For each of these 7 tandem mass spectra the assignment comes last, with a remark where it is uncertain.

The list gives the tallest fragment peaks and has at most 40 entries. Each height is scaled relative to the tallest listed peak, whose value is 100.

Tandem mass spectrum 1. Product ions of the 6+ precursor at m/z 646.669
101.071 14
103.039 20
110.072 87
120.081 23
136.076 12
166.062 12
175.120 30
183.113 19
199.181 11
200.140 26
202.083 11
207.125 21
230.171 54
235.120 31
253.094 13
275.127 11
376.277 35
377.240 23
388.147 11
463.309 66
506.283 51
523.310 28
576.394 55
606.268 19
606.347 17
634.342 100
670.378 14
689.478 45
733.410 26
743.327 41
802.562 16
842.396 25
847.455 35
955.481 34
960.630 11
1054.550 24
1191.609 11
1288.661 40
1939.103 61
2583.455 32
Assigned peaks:
175.120 y1 +R
606.268 y5
743.327 y6 +H
842.396 y7 +V
955.481 y8 +I
1054.550 y9 +V
1191.609 y10 +H
1288.661 y11 +P
377.240 b1 +[TMT6plex]-F
506.283 b2 +E
634.342 b3 +Q
733.410 b4 +V
847.455 b5 +N
606.347 a3
202.083 int SN
207.125 int PH-CO
235.120 int PH
253.094 int HD
275.127 int HH
388.147 int DSNA
101.071 imm. Q
110.072 imm. H
120.081 imm. F
230.171 intact tag
Candidate: [TMT6plex]-FEQVNLLDSNAVHHIIHDFQPHVIVHC[Carbamidomethyl]AAER
Certainty: 0.90
Mods: a TMT 6/10/11-plex tag on the N-terminus and carbamidomethylation on C27; Bonds covered: 13 of 30; Precursor neutral mass: 3873.970 Da

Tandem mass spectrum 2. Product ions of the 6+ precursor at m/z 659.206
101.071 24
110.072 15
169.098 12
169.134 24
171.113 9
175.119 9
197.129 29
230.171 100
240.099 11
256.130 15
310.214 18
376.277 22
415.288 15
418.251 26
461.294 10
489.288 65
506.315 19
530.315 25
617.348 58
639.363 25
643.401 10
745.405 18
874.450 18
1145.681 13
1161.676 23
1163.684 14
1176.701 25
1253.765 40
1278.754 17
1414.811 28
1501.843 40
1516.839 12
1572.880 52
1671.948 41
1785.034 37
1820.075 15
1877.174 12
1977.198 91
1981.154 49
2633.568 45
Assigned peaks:
376.277 y1 +K[TMT6plex]
1176.701 y6
1414.811 y8 +HT
1501.843 y9 +S
1572.880 y10 +A
1671.948 y11 +V
1785.034 y12 +I
1981.154 y14 +PV
418.251 b2 +[TMT6plex]-ST
489.288 b3 +A
617.348 b4 +Q
745.405 b5 +Q
874.450 b6 +E
1516.839 b10
461.294 a3
169.098 int PA
169.134 int PV-CO
171.113 int VA
197.129 int PV
256.130 int PAS
310.214 int PVI
415.288 int GK[TMT6plex]
530.315 int DGK[TMT6plex]
643.401 int LDGK[TMT6plex]
101.071 imm. Q
110.072 imm. H
230.171 intact tag
Candidate: [TMT6plex]-STAQQELDGK[TMT6plex]PASPTPVIVASHTANK[TMT6plex]EEK[TMT6plex]
Certainty: 0.99
Mods: a TMT 6/10/11-plex tag on the N-terminus, a TMT 6/10/11-plex tag on K10, a TMT 6/10/11-plex tag on K26 and a TMT 6/10/11-plex tag on K29; Bonds covered: 14 of 28; Precursor neutral mass: 3949.192 Da

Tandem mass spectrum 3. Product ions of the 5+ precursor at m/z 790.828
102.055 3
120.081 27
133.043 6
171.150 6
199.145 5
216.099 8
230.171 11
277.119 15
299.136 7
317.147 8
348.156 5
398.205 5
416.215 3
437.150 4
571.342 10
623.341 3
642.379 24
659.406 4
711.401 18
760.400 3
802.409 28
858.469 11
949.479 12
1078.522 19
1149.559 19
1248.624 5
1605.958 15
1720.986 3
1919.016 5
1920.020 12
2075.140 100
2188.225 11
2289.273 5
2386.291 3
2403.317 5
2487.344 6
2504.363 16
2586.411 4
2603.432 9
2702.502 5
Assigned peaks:
623.341 y3 +C[Carbamidomethyl]SK[TMT6plex]
760.400 y4 +H
1605.958 y7 +K[TMT6plex]MK[TMT6plex]
1720.986 y8 +D
2075.140 y11 +PQE
2188.225 y12 +I
2289.273 y13 +T
2403.317 y14 +N
2504.363 y15 +T
2603.432 y16 +V
2702.502 y17 +V
571.342 b3 +[TMT6plex]-INN
642.379 b4 +A
802.409 b5 +C[Carbamidomethyl]
949.479 b6 +F
1078.522 b7 +E
1149.559 b8 +A
1248.624 b9 +V
2386.291 y14-NH3
2487.344 y15-NH3
2586.411 y16-NH3
171.150 int VV-CO
199.145 int VV
216.099 int TN
277.119 int FE
299.136 int TNT-H2O
317.147 int TNT
348.156 int FEA
416.215 int VTNT
437.150 int C[Carbamidomethyl]FE
102.055 imm. E
120.081 imm. F
133.043 imm. C(cam)
230.171 intact tag
Candidate: [TMT6plex]-INNAC[Carbamidomethyl]FEAVVVTNTIPQEDK[TMT6plex]MK[TMT6plex]HC[Carbamidomethyl]SK[TMT6plex]
Certainty: 0.99
Mods: a TMT 6/10/11-plex tag on the N-terminus, carbamidomethylation on C5, a TMT 6/10/11-plex tag on K20, a TMT 6/10/11-plex tag on K22, carbamidomethylation on C24 and a TMT 6/10/11-plex tag on K26; Bonds covered: 17 of 25; Precursor neutral mass: 3949.104 Da

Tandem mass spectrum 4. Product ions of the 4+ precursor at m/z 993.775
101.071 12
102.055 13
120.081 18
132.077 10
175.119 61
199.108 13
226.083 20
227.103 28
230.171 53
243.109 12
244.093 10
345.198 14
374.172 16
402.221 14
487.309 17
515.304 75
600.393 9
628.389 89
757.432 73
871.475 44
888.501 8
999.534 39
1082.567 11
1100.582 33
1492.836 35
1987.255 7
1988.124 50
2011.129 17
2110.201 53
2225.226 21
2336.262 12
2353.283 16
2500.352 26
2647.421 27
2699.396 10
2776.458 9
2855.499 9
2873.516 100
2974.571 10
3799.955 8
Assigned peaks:
175.119 y1 +R
1492.836 y11
345.198 b1 +[TMT6plex]-D
402.221 b2 +G
515.304 b3 +L
628.389 b4 +L
757.432 b5 +E
871.475 b6 +N
999.534 b7 +Q
1100.582 b8 +T
2855.499 y20-NH3
1082.567 b8-H2O
487.309 a3
600.393 a4
199.108 int TP
226.083 int EN-H2O
227.103 int PE
243.109 int NQ
244.093 int EN
374.172 int PEF
101.071 imm. Q
102.055 imm. E
120.081 imm. F
230.171 intact tag
Candidate: [TMT6plex]-DGLLENQTPEFFQDVC[Carbamidomethyl]K[TMT6plex]PK[TMT6plex]YSGTLNLDR
Certainty: 0.90
Mods: a TMT 6/10/11-plex tag on the N-terminus, carbamidomethylation on C16, a TMT 6/10/11-plex tag on K17 and a TMT 6/10/11-plex tag on K19; Bonds covered: 10 of 27; Precursor neutral mass: 3971.071 Da

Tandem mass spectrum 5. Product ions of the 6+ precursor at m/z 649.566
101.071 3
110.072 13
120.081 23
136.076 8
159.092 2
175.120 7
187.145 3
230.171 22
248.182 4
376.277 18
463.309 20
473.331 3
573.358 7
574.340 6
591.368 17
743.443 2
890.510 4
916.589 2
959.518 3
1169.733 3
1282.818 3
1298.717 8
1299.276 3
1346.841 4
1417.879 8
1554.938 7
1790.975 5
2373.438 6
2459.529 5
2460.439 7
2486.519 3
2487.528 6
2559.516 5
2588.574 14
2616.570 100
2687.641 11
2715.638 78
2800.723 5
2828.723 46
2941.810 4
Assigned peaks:
376.277 y1 +K[TMT6plex]
463.309 y2 +S
591.368 y3 +Q
916.589 b4
2373.438 b13
2486.519 b14 +L
573.358 y3-H2O
574.340 y3-NH3
1299.276 b15-H2O(2+)
101.071 imm. Q
120.081 imm. F
230.171 intact tag
2487.528 b14 iso1
Candidate: [TMT6plex]-TVEK[TMT6plex]PPK[TMT6plex]FTEK[TMT6plex]GNLEVLLFTIQSK[TMT6plex]
Certainty: 0.90
Mods: a TMT 6/10/11-plex tag on the N-terminus, a TMT 6/10/11-plex tag on K4, a TMT 6/10/11-plex tag on K7, a TMT 6/10/11-plex tag on K11 and a TMT 6/10/11-plex tag on K24; Bonds covered: 6 of 23; Precursor neutral mass: 3891.352 Da

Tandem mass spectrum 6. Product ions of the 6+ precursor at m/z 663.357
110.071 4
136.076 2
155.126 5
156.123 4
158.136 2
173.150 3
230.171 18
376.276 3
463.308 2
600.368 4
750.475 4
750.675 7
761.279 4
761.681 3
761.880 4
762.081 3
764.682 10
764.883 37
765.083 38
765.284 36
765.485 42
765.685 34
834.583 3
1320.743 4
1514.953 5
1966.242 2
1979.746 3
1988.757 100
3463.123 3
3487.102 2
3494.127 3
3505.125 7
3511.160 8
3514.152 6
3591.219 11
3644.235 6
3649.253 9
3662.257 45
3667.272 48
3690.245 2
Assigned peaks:
1320.743 b7
110.071 imm. H
136.076 imm. Y
230.171 intact tag
Candidate: [TMT6plex]-MK[TMT6plex]VITC[Carbamidomethyl]EIAWHNK[TMT6plex]EPVYSLDFQHGTAGR
Certainty: 0.60
Precursor neutral mass: 3974.098 Da

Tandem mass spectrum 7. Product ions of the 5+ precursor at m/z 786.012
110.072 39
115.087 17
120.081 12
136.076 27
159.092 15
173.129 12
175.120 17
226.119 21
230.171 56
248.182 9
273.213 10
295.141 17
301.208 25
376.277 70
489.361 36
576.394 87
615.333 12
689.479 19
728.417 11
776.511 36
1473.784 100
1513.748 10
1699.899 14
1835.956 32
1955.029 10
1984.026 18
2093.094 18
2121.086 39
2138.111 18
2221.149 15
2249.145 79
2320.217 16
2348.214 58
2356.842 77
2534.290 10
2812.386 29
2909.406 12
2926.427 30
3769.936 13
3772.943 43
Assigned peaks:
376.277 y1 +K[TMT6plex]
489.361 y2 +L
576.394 y3 +S
689.479 y4 +I
776.511 y5 +S
301.208 b1 +[TMT6plex]-A
1473.784 b8
1835.956 b12
273.213 a1
226.119 int PQ
110.072 imm. H
120.081 imm. F
136.076 imm. Y
159.092 imm. W
230.171 intact tag
Candidate: [TMT6plex]-APYYNYK[TMT6plex]DPAGHFHQVWYDNPQSISLK[TMT6plex]
Certainty: 0.90
Mods: a TMT 6/10/11-plex tag on the N-terminus, a TMT 6/10/11-plex tag on K7 and a TMT 6/10/11-plex tag on K27; Bonds covered: 8 of 26; Precursor neutral mass: 3925.024 Da

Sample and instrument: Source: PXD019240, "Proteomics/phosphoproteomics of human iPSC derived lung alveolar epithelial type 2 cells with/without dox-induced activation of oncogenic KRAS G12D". The sample was sourced from Homo sapiens. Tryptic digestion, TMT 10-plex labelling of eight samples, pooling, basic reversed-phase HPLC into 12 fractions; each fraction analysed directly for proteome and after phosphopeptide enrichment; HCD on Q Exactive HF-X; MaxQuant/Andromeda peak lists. The peptides result from digestion with trypsin. The mass spectrometer was Q Exactive HF-X. Fragment m/z values are singly charged equivalents where a charge could be assigned, and as recorded otherwise.